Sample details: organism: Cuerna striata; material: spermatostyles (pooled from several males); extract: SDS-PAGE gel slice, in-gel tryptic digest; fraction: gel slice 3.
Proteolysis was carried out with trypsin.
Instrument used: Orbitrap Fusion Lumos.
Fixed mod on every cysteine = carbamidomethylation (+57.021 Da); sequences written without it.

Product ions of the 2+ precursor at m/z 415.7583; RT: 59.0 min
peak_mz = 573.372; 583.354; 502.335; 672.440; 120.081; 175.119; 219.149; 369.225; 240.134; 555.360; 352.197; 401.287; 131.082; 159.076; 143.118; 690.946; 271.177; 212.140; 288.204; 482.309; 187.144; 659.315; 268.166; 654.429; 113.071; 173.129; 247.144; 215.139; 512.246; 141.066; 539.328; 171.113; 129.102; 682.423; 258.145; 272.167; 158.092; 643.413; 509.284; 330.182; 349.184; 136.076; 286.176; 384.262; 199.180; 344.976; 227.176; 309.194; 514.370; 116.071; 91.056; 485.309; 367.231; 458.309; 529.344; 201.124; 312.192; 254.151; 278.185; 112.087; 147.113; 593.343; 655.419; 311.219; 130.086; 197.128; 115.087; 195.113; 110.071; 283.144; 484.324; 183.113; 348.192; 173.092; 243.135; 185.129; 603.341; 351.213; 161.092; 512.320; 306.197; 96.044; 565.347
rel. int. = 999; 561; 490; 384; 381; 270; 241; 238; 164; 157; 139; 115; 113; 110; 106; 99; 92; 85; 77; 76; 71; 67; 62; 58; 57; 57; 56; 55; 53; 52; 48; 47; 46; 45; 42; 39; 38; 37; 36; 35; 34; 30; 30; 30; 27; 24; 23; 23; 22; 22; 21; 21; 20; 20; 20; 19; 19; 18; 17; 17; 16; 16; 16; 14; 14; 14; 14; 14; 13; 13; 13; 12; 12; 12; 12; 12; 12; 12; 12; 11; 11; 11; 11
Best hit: GTVATLLR - firm, 99%
PTMs: none | Share of listed intensity explained: 57% | Neutral mass: 829.502 Da
Marked peaks: y1 175.12; y2 288.20; y3 401.29; y4 502.34; y5 573.37; y6 672.44; b2 159.08; b3 258.15; y1-NH3 158.09; y2-NH3 271.18; y3-NH3 384.26; y4-H2O 484.32; y4-NH3 485.31; y5-H2O 555.36; y5-H2O(2+) 278.19; y6-H2O 654.43; y6-NH3 655.42; b2-H2O 141.07; b3-H2O 240.13; a2 131.08; internal VA-CO 143.12; internal VA 171.11; internal AT 173.09; internal TV-CO 173.13; internal TV-H2O 183.11; internal TL-CO 187.14; internal TL-H2O 197.13; internal LL-CO 199.18; internal TV 201.12; internal TL 215.14; internal LL 227.18; internal ATL-H2O 268.17; internal ATL 286.18; immonium R-NH3 112.09
Likely co-fragmented peptide: FVTLPPR, charge 2, m/z 415.25; its peaks: b2 247.14; b3 348.19; y3 369.23; y4 482.31; y5 583.35; y6 682.42